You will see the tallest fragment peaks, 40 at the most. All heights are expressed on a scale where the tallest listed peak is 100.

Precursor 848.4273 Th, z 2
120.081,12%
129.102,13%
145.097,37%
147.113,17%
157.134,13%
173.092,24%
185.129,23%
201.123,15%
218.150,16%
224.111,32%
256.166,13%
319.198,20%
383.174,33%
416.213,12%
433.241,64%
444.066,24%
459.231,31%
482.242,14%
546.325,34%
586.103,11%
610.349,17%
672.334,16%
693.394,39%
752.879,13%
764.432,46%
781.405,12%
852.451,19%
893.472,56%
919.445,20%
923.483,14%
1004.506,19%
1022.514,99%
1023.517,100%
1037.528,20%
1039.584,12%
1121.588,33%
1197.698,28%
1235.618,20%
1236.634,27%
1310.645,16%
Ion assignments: y1 = 147.113, y2 = 218.150, y3 = 319.198, y4 = 433.241, y5 = 546.325, y6 = 693.394, y7 = 764.432, y8 = 893.472, y9 = 1022.514, y10 = 1121.588, y11 = 1235.618, y1-H2O = 129.102, y2-NH3 = 201.123, y4-NH3 = 416.213, y9-H2O = 1004.506, internal-TA-CO = 145.097, internal-TA = 173.092, imm(F) = 120.081, y9+i = 1023.517
Shortlist:
1. KTAC(cam)NVEEAFINTAK: very likely, 90%
Mods: carbamidomethylation on C4; Elemental formula: C72H118N20O25S; Calculated monoisotopic mass: 1694.8298 Da; Precursor mass error: +6.1 ppm; Matched intensity: 62%; Bond coverage: 11 of 14; Observed mass: 1694.840 Da; Order not shown by the fragments: K1-C4

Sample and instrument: The analysed material came from Homo sapiens. The technique used to fragment the peptides was HCD.